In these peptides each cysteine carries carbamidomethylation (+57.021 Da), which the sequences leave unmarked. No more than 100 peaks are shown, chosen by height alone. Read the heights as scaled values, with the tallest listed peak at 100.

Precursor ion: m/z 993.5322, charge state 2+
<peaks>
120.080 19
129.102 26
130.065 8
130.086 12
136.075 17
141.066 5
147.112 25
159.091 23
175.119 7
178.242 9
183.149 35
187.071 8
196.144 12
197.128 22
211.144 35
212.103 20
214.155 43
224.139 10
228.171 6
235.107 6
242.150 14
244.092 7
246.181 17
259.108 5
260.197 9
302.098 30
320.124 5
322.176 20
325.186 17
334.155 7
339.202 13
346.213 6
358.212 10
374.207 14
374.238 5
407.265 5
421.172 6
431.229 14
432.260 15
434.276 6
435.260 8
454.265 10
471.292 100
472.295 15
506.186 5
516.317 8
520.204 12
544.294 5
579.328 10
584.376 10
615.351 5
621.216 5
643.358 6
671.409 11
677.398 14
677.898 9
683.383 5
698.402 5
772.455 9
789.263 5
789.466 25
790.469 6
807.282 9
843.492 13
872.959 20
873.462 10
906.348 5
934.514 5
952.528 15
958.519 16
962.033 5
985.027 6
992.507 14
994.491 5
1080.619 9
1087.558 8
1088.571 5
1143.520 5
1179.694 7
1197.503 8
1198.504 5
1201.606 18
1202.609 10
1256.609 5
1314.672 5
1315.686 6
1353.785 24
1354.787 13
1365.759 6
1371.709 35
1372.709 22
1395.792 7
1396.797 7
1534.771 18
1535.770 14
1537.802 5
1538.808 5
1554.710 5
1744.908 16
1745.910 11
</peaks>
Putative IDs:
1. QLPLYGLNEDATSLPNIK | 0.99
Modifications: none | Matched intensity: 58% | Bonds covered: 15 of 17 | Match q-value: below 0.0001 | Precursor neutral mass: 1985.050 Da
Peak labels: 129.102 (y1-H2O), 130.086 (y1-NH3), 136.075 (imm(Y)), 147.112 (y1), 183.149 (internal-LP-CO), 187.071 (internal-DA), 211.144 (internal-LP), 212.103 (internal-PN), 214.155 (a2), 224.139 (b2-H2O), 242.150 (b2), 244.092 (internal-NE), 260.197 (y2), 322.176 (b3-NH3), 325.186 (internal-LPN), 339.202 (b3), 374.207 (internal-PLY), 374.238 (y3), 431.229 (internal-PLYG), 434.276 (b4-H2O), 435.260 (b4-NH3), 454.265 (y4-NH3), 471.292 (y4), 472.295 (y4 13C), 584.376 (y5), 615.351 (b5), 671.409 (y6), 772.455 (y7), 843.492 (y8), 872.959 (y16 2+), 873.462 (y16 2+ 13C), 958.519 (y9), 1087.558 (y10), 1088.571 (y10 13C), 1201.606 (y11), 1202.609 (y11 13C), 1371.709 (y13), 1372.709 (y13 13C), 1534.771 (y14), 1535.770 (y14 13C), 1744.908 (y16), 1745.910 (y16 13C)

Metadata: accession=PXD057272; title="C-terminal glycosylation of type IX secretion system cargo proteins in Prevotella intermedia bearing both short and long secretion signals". Source species: Prevotella intermedia ATCC 25611 = DSM 20706. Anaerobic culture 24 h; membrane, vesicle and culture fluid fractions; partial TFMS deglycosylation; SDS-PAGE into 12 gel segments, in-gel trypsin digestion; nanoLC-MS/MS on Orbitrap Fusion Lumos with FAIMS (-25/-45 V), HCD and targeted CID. Experimental condition: strain: ATCC 25611; medium: brain-heart infusion and tryptic soy broth with hemin, vitamin K and cysteine; time: 24 h growth. Digestion: trypsin. Data acquired on Orbitrap Fusion Lumos.